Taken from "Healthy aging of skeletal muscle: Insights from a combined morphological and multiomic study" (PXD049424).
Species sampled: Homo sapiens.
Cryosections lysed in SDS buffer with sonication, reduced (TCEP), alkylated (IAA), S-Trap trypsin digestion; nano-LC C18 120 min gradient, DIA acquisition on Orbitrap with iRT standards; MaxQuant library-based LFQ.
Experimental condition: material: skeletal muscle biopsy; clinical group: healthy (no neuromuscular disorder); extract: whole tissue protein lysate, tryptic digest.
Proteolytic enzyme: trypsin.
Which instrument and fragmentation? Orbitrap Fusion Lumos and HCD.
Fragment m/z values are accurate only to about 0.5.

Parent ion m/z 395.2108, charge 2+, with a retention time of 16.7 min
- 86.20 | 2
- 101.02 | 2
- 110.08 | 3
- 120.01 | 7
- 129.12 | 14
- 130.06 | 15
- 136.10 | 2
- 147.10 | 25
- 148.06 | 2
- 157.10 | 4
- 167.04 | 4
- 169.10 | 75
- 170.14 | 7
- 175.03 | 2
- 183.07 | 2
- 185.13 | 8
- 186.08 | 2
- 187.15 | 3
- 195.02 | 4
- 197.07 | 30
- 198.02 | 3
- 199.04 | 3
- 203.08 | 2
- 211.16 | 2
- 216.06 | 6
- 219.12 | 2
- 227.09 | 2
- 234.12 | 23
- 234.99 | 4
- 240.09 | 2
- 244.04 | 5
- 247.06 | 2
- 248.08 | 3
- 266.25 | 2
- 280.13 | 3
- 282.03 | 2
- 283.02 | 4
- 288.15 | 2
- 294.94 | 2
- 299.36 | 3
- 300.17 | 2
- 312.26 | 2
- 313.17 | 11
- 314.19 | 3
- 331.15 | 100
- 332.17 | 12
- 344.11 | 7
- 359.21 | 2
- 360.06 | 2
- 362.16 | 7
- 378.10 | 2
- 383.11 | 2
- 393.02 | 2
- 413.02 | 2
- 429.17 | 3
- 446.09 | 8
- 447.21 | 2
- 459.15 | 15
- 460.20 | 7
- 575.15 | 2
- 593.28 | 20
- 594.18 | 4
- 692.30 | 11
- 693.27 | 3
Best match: PVFDPSK - 90%; else SRSQSPK - 5%
More than one sequence is compatible with the scan.
Modified residues: none
Formula: C37H56N8O11
Calculated mass: 788.4069 Da
Precursor error: +0.2 ppm
Bond coverage: 6 of 6
Precursor neutral mass: 788.407 Da
Assigned peaks, taking the likeliest candidate: y1 +K 147.10 | y2 +S 234.12 | y3 +P 331.15 | y4 +D 446.09 | y5 +F 593.28 | y6 +V 692.30 | b2 +PV 197.07 | b3 +F 344.11 | b4 +D 459.15 | y1-18 129.12 | y1-17 130.06 | y2-18 216.06 | y3-18 313.17 | y4-17 429.17 | y5-18 575.15 | a2 169.10 | imm. F 120.01 | y4 iso1 447.21 | y5 iso1 594.18 | y6 iso1 693.27